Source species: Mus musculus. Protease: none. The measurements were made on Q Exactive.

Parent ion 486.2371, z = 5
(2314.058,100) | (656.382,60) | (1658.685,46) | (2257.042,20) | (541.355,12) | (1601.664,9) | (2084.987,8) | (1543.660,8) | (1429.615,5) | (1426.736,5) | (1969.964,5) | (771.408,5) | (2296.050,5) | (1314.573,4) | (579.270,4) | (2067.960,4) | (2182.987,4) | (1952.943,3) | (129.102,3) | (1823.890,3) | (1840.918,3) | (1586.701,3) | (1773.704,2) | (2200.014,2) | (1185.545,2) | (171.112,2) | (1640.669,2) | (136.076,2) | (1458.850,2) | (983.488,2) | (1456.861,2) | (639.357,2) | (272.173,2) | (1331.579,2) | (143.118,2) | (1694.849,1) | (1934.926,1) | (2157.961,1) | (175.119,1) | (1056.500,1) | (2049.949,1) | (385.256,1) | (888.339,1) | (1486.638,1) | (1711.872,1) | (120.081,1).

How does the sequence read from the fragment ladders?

Neutral mass 2426.149 Da (precursor m/z 486.2371, 5+).

We read the y series from the C-terminus, starting from water plus a proton (19.018):
y1 175.119: +156.101 = R
y2 272.173: +97.054 = P
y3 385.256: +113.083 = L/I
y4 541.355: +156.099 = R
y5 656.382: +115.027 = D
y6 771.408: +115.026 = D
y8 983.488: +212.080 = a mass that would fit D + P
y? 1426.736: +443.248 = an unassigned stretch
y? 1711.872: +285.136 = a mass that would fit E + R, or V + W
y? 1840.918: +129.046 = E
y? 1969.964: +129.046 = E
y? 2084.987: +115.023 = D
y? 2200.014: +115.027 = D
y? 2257.042: +57.028 = G
y? 2314.058: +57.016 = G
Step from the last y ion to MH+: 113.10 = L/I

What the steps support is LGGDDEE<285.136><443.248><212.080>DDRLPR; they leave the rest open. L is written for L/I.

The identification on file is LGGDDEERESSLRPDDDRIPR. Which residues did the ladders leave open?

The gap of 285.136 is RE, calculated 285.144.
The gap of 443.248 is SSLR, calculated 443.249.
The gap of 212.080 is PD, calculated 212.080.
Whole peptide: calculated 2426.142 Da, measured 2426.149.

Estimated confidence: 99%
Fragment matches: 2314.058 -> y20, 656.382 -> y5, 2257.042 -> y19, 541.355 -> y4, 2084.987 -> y17, 1426.736 -> y12, 1969.964 -> y16, 771.408 -> y6, 2296.050 -> y20-H2O, 2067.960 -> y17-NH3, 2182.987 -> y18-NH3, 1952.943 -> y16-NH3, 1823.890 -> y15-NH3, 1840.918 -> y15, 2200.014 -> y18, 171.112 -> b2, 983.488 -> y8, 639.357 -> y5-NH3, 272.173 -> y2, 143.118 -> a2, 1694.849 -> y14-NH3, 175.119 -> y1, 385.256 -> y3, 1711.872 -> y14